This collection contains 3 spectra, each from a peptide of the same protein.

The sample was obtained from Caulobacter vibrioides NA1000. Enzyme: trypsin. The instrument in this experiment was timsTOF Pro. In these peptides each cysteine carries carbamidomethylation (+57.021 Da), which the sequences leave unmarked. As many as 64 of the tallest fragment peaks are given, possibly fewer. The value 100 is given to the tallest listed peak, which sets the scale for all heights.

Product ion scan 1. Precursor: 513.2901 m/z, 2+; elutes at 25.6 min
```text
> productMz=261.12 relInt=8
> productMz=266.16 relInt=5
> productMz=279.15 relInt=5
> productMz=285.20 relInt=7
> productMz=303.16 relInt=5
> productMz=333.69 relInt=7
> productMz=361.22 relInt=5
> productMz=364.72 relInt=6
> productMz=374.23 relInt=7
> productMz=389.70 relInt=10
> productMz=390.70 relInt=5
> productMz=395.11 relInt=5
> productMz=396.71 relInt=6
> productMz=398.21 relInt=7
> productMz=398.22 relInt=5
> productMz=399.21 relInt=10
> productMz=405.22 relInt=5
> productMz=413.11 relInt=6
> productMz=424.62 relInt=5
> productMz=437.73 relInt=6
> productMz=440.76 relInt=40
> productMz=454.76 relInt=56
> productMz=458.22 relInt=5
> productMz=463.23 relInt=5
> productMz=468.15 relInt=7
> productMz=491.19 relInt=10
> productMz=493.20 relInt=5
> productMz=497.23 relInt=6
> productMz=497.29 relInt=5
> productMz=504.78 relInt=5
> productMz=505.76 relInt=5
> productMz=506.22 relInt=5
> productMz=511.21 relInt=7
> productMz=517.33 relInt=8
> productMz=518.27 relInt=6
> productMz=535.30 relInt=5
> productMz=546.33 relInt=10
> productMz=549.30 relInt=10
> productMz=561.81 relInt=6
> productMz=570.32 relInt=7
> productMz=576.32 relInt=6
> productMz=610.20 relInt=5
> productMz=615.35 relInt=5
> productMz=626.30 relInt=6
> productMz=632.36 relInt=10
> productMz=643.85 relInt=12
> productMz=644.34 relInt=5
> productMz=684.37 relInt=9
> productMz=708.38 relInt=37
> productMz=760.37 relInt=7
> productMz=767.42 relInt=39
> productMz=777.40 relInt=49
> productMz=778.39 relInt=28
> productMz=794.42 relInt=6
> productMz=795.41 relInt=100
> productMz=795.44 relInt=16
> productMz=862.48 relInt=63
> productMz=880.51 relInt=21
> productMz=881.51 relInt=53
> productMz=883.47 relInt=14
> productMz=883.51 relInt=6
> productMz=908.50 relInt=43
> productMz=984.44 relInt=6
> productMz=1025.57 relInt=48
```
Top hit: KRPYYSIV [fairly confident, 95%]
Peak annotations: b2 = 285.20; b6-NH3^2+ = 389.70; b6^2+ = 398.21; b7^2+ = 454.76; prec-NH3^2+ = 504.78; y5 = 644.34; b5 = 708.38; a6 = 767.42; b6-H2O = 777.40; b6-NH3 = 778.39; b6 = 795.41; a7 = 880.51; b7 = 908.50; prec = 1025.57

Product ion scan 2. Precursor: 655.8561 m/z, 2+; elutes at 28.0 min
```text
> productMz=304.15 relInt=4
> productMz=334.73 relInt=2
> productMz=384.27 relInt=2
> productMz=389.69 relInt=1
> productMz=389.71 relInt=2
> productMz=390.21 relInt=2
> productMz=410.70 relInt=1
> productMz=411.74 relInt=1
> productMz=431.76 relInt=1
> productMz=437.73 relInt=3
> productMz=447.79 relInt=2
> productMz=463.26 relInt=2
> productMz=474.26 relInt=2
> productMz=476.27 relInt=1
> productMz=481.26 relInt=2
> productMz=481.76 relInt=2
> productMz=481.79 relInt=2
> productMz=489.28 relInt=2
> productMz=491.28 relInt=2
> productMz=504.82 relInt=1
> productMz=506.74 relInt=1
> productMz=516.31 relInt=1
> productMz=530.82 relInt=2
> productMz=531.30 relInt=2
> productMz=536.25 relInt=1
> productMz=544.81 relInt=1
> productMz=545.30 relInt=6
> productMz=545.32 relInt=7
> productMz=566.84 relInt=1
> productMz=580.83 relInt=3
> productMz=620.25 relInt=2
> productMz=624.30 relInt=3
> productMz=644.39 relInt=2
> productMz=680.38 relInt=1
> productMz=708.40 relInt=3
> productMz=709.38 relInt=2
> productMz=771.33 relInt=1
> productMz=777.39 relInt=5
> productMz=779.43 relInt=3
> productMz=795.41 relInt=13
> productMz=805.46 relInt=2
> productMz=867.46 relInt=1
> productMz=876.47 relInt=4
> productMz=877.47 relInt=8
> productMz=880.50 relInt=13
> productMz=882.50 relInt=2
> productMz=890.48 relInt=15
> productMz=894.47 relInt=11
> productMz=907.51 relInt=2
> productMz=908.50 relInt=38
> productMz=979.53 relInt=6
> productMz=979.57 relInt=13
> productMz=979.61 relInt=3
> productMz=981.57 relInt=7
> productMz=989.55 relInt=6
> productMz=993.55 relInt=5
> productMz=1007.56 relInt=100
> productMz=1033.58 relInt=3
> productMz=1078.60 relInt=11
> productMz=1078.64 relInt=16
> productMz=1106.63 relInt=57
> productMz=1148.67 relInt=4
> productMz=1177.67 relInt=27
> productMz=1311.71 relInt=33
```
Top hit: KRPYYSIVVAD [confident, 98%]
Peak annotations: y3 = 304.15; b6-NH3^2+ = 389.69; y5 = 516.31; b9-H2O^2+ = 544.81; b9-NH3^2+ = 545.30; b4 = 545.32; b10-NH3^2+ = 580.83; PYYSI internal = 624.30; b6-H2O = 777.39; b6 = 795.41; a7 = 880.50; b7-H2O = 890.48; b7 = 908.50; a8 = 979.57; b8-H2O = 989.55; b8 = 1007.56; a9 = 1078.64; b9 = 1106.63; b10 = 1177.67

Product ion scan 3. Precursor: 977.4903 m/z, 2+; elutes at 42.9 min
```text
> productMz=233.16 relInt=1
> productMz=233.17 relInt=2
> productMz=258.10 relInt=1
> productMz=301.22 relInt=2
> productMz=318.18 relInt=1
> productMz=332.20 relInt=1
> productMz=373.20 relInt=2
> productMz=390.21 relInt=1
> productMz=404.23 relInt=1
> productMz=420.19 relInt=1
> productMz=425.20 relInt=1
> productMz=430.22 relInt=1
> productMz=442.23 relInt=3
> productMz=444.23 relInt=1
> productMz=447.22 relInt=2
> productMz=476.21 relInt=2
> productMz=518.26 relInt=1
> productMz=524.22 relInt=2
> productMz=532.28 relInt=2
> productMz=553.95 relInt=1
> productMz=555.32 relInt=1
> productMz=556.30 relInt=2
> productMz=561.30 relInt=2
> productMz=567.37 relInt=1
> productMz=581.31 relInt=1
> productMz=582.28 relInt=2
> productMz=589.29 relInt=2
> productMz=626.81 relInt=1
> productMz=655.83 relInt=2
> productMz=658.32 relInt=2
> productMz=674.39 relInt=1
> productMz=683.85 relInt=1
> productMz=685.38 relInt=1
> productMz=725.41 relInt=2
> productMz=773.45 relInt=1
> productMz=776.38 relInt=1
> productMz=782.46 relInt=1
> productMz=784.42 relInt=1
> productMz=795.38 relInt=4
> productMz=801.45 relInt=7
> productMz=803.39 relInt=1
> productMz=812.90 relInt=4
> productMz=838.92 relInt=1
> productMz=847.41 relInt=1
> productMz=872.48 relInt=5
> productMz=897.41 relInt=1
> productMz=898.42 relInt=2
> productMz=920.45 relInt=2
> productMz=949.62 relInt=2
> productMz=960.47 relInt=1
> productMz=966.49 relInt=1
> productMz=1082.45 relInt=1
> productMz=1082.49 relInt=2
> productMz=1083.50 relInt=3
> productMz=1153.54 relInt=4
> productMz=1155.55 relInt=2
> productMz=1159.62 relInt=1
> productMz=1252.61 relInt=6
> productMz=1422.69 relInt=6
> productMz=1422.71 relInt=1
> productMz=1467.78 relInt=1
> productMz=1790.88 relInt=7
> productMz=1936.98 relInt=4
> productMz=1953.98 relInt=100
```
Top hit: FLAAQ[Deamidated]GLVAWTHGNNPEK [confident, 99%]
Peak annotations: a2 = 233.17; b3 = 332.20; y3 = 373.20; b5 = 532.28; a6 = 561.30; b6 = 589.29; y11^2+ = 626.81; y6 = 658.32; y14^2+ = 776.38; b8-NH3 = 784.42; y7 = 795.38; b8 = 801.45; y15-NH3^2+ = 803.39; y16^2+ = 847.41; b9 = 872.48; y9 = 1082.49; y9 isotope = 1083.50; y10 = 1153.54; b11 = 1159.62; y11 = 1252.61; y13 = 1422.71; b17-NH3 = 1790.88; prec = 1953.98

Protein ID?
Small ribosomal subunit protein bS16 (rpsP, B8GVS9).

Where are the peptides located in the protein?
KRPYYSIV (13-20), KRPYYSIVVAD (13-23), FLAAQGLVAWTHGNNPEK (75-92).

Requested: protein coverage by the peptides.
Out of 165 residues, 29; that is 18%.